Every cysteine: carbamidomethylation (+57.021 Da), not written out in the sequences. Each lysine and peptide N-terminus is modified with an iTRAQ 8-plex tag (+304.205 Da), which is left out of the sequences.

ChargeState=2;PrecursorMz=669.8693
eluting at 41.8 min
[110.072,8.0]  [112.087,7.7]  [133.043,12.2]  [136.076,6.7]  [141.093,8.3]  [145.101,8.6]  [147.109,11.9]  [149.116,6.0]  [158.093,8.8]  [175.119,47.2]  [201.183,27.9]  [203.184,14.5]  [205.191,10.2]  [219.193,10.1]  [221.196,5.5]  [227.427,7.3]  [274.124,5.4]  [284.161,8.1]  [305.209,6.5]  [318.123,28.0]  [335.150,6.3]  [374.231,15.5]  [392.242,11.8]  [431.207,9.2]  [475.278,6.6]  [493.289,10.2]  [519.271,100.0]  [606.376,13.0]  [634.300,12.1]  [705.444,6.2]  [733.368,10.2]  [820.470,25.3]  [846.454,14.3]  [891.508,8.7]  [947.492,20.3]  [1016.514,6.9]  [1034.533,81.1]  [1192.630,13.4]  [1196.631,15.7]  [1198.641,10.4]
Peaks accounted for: y1 = 175.12, y2 = 335.15, y4 = 519.27, y5 = 634.30, y6 = 733.37, y7 = 846.45, y8 = 947.49, b1 = 392.24, b2 = 493.29, b3 = 606.38, b4 = 705.44, b5 = 820.47, b6 = 891.51, y1-NH3 = 158.09, y2-NH3 = 318.12, y3-NH3 = 431.21, b2-H2O = 475.28, int(LC) = 274.12, R-NH3 immonium = 112.09, C(cam) immonium = 133.04
Rank 1: STLVDALCR
Probability correct: 99%
Share of listed intensity explained: 56%
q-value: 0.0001
Neutral mass: 1337.724 Da
Order not shown by the fragments: none

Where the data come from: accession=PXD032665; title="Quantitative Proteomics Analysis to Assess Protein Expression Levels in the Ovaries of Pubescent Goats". Organism of origin: Capra hircus. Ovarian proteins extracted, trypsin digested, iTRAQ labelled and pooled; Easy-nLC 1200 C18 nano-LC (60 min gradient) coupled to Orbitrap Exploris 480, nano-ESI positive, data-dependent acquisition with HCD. The sample: strain: Anhui white goat; material: ovary; itraq mix: prepubertal and pubertal ovaries. The proteins were cleaved with trypsin.